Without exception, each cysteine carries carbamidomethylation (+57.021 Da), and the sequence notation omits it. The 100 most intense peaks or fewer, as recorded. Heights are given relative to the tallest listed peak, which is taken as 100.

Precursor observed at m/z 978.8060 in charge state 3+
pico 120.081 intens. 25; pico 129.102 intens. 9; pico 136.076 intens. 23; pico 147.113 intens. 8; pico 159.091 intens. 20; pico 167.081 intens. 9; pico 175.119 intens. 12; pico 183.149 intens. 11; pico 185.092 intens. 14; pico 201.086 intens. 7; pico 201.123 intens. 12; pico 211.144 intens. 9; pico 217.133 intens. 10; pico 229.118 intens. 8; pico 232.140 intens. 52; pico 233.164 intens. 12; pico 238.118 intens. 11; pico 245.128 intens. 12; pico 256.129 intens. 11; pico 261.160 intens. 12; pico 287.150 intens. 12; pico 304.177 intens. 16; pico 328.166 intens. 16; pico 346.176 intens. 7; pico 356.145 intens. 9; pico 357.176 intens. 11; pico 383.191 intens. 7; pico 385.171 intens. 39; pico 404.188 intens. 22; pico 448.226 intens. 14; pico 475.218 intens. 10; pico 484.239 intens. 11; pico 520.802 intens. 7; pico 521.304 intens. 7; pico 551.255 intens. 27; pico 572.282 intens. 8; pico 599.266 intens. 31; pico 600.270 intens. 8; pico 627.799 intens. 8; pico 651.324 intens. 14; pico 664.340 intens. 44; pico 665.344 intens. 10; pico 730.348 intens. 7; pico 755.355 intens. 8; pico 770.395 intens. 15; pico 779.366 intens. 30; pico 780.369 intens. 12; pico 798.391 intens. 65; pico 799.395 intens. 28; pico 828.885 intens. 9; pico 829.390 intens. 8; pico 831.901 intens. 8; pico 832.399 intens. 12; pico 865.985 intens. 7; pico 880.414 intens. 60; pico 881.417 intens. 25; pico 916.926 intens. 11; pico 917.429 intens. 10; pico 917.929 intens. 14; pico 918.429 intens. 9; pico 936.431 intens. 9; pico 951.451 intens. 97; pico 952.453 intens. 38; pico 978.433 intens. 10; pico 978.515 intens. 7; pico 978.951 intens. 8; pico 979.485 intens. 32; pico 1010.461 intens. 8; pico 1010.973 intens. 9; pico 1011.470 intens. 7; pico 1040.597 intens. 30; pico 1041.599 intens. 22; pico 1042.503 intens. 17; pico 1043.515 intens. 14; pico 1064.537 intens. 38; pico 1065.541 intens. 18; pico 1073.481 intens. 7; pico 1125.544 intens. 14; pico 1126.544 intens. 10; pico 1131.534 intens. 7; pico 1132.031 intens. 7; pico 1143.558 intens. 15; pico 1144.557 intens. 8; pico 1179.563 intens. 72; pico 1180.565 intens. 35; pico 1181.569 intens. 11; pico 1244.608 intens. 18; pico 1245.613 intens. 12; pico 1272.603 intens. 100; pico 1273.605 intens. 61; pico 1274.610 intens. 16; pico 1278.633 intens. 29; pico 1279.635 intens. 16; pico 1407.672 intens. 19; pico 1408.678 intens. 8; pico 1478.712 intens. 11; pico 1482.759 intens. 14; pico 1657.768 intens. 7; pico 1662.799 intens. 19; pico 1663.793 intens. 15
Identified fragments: 175.119 y1; 232.140 y2; 404.188 y4; 551.255 y5; 664.340 y6; 779.366 y7; 880.414 y8; 951.451 y9; 1064.537 y10; 1179.563 y11; 1278.633 y12; 1407.672 y13; 1478.712 y14; 1662.799 y16; 831.901 y16^2; 304.177 b2; 651.324 b5; 798.391 b6; 448.226 b7^2; 1143.558 b9; 572.282 b9^2; 1272.603 b10; 828.885 b14^2; 287.150 b2-NH3; 1125.544 b9-H2O; 627.799 b10-H2O^2; 755.355 b13-H2O^2; 770.395 a6; 1244.608 a10; 167.081 int PS-H2O; 185.092 int PS; 201.086 int AE; 201.123 int EV-CO; 217.133 int FP-CO; 229.118 int EV; 233.164 int LF-CO; 238.118 int PSA-H2O; 245.128 int FP; 256.129 int PSA; 261.160 int LF; 328.166 int PFT-H2O; 346.176 int PFT; 385.171 int EPSA; 475.218 int PFTE; 484.239 int PSAEV; 599.266 int PSAEVD; 120.081 imm(F); 136.076 imm(Y); 600.270 int PSAEVD isotope; 665.344 y6 isotope; 780.369 y7 isotope; 799.395 b6 isotope; 829.390 b14^2 isotope; 832.399 y16^2 isotope; 881.417 y8 isotope; 952.453 y9 isotope; 1065.541 y10 isotope; 1126.544 b9-H2O isotope; 1144.557 b9 isotope; 1180.565 y11 isotope; 1181.569 y11 2nd isotope; 1245.613 a10 isotope; 1273.605 b10 isotope; 1274.610 b10 2nd isotope; 1279.635 y12 isotope; 1408.678 y13 isotope; 1663.793 y16 isotope
Rank 1: FRPSYFPFTEPSAEVDIATN(deam)LFGDGR, probability 99%
Molecular formula: C135H192N32O42
Theoretical neutral mass: 2933.3872 Da
Mass error: +3.1 ppm
Intensity explained: 80%
Cleavages seen: 19 of 25
Measured neutral mass: 2933.396 Da
Residues whose order the peaks leave open: F1-R2, P3-Y5, F8-T9, P11-S12, G23-D24

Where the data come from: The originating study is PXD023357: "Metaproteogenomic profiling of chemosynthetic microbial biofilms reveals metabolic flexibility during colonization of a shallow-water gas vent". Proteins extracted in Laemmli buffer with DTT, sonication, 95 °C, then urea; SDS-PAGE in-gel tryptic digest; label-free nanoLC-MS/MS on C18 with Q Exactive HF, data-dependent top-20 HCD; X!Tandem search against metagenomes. Conditions of this sample: organism: microbial mat metagenome (Epsilon- and Gammaproteobacteria); material: filamentous microbial biofilm; setting: shallow-water marine gas vent, about 3 m depth; extract: total protein, Laemmli buffer and urea, in-gel trypsin digest; method: label-free nanoLC-MS/MS, C18, Q Exactive HF, data-dependent acquisition. Proteins were digested with trypsin.